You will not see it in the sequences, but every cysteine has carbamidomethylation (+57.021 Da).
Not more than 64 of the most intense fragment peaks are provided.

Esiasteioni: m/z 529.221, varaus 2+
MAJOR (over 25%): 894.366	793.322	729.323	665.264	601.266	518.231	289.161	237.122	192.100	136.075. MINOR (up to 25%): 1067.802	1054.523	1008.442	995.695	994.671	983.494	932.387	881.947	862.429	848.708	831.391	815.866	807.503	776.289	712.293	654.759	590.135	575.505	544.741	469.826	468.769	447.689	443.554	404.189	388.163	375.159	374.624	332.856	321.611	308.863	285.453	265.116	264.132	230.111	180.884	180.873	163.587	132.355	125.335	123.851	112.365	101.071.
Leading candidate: YTQM[Oxidation]NDNR, firm
Modified residues: oxidation on M4
Formula: C41H64N14O17S
Calculated monoisotopic mass: 1056.4295 Da
Protein's organism: Homo sapiens
Neutral mass: 1056.427 Da
Peak assignments:
101.071 imm. Q
136.075 imm. Y
230.111 int. TQ
237.122 a(2)
265.116 b(2)
289.161 y(2)
388.163 y(6)-H2O 2+
404.189 y(3)
447.689 y(7) 2+
518.231 y(4)
601.266 y(5)-CH4SO
665.264 y(5)
729.323 y(6)-CH4SO
776.289 y(6)-NH3
793.322 y(6)
894.366 y(7)

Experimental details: The specimen is from Homo sapiens. The proteins had been digested by trypsin. Fragmentation by HCD.